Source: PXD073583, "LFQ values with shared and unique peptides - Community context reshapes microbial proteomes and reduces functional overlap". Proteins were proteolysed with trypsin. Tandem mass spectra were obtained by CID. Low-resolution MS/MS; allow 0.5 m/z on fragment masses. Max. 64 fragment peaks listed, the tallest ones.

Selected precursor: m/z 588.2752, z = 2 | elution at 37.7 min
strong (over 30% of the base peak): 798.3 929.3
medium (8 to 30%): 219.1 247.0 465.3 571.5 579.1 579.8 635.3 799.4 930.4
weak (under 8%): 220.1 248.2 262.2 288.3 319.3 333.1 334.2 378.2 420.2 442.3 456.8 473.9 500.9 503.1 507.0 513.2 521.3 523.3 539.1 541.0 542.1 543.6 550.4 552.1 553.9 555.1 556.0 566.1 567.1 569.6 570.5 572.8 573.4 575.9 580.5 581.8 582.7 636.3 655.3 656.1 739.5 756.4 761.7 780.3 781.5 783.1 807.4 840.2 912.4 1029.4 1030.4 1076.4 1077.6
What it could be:
* VFMYNTTGDK: 99%
Mods: none | Calculated monoisotopic mass: 1174.5329 Da | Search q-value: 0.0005 | Protein: ABC-type glycerol-3-phosphate transport system, substrate-binding protein (SAMN02745229_03482, A0A1M6DAI9) | Taxon: Butyrivibrio fibrisolvens | Measured neutral mass: 1174.536 Da | Order not shown by the fragments: G8-D9
Explained peaks: {"219.1": "a2", "247.0": "b2", "319.3": "y3", "378.2": "b3", "420.2": "y4", "465.3": "y8++", "521.3": "y5", "541.0": "b4", "542.1": "b4 M+1", "579.1": "p-H2O++", "635.3": "y6", "636.3": "y6 M+1", "655.3": "b5", "756.4": "b6", "780.3": "y7-H2O", "798.3": "y7", "799.4": "y7 M+1", "929.3": "y8", "930.4": "y8 M+1", "1029.4": "b9", "1030.4": "b9 M+1", "1076.4": "y9"}